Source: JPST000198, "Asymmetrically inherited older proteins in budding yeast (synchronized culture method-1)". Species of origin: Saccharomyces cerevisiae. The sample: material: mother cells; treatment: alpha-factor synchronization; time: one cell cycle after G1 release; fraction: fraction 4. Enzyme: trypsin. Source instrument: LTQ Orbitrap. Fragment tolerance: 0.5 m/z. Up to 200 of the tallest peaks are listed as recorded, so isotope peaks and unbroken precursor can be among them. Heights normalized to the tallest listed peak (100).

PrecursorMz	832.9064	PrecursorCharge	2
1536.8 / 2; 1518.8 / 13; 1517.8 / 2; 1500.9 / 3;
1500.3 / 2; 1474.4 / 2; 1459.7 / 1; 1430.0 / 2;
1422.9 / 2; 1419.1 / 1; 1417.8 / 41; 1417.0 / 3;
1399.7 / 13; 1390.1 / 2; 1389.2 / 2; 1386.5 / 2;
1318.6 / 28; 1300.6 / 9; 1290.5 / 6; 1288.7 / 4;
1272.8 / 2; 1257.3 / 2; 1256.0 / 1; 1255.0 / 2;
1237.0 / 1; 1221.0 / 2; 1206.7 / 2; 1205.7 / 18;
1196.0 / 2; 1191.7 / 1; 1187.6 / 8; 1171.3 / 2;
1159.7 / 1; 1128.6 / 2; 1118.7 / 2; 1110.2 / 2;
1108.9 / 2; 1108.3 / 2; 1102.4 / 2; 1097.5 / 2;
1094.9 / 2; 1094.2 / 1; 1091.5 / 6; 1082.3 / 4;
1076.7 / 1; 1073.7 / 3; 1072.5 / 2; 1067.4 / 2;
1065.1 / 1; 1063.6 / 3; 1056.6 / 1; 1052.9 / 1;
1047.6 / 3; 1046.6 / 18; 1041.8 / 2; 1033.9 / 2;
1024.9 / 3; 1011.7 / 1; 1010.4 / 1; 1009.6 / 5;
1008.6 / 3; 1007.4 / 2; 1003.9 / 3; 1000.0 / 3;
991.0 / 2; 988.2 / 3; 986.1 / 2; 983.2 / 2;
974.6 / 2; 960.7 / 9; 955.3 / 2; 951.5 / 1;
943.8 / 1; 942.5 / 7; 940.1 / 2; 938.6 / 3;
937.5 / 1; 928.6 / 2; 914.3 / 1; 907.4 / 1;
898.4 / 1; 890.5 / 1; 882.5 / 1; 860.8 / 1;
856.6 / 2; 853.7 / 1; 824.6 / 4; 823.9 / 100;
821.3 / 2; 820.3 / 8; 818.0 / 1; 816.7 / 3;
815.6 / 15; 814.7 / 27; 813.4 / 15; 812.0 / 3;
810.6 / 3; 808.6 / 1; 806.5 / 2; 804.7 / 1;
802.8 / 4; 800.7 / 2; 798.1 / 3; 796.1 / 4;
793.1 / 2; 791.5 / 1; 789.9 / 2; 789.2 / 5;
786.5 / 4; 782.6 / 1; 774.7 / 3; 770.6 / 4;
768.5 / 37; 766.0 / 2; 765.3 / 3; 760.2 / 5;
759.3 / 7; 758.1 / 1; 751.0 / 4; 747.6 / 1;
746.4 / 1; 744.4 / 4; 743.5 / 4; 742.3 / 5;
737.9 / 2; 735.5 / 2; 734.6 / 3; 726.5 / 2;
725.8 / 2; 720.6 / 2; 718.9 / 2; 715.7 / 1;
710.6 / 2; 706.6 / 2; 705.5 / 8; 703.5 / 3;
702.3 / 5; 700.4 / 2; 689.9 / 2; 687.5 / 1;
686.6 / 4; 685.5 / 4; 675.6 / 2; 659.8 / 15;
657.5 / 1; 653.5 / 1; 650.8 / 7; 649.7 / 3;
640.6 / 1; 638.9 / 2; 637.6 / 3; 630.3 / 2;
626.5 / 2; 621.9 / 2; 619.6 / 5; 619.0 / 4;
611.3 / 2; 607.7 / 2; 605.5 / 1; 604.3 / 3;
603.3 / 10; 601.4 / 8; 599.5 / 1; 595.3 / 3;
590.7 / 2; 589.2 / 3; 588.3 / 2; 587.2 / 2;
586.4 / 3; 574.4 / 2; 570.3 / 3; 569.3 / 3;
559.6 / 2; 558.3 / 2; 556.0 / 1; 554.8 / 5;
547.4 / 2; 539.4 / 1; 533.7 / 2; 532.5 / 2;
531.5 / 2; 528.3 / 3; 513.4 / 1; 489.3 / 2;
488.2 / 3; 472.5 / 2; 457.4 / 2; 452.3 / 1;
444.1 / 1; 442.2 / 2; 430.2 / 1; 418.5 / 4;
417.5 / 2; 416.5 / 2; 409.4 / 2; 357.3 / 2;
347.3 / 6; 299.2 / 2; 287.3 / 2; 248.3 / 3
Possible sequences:
- EWFRPDEMNIVTK (0.99)
Modified residues: none | Elemental formula: C75H113N19O22S | Monoisotopic mass: 1663.8028 Da | Explained intensity: 46% | Protein: Phosphoribomutase (PRM15, Q03262) | Location: 609-621 | Organism: Saccharomyces cerevisiae | Residues the ladder does not order: W2-R4, P5-E7
Fragment ions: 823.9 is p-18^2, 1417.8 is b11, 768.5 is y12^2, 1318.6 is b10, 1046.6 is y9, 1205.7 is b9, 659.8 is b10^2, 813.4 is b6-18, 1399.7 is b11-18, 1518.8 is b12, 603.3 is b9^2, 960.7 is b7, 1300.6 is b10-18, 601.4 is b4-18, 1187.6 is b9-18, 705.5 is y6, 942.5 is b7-18, 1091.5 is b8, 347.3 is y3, 248.3 is y2, 1047.6 is y9+i, 1063.6 is a8, 706.6 is y6+i, 1517.8 is y12-18, 1206.7 is b9+i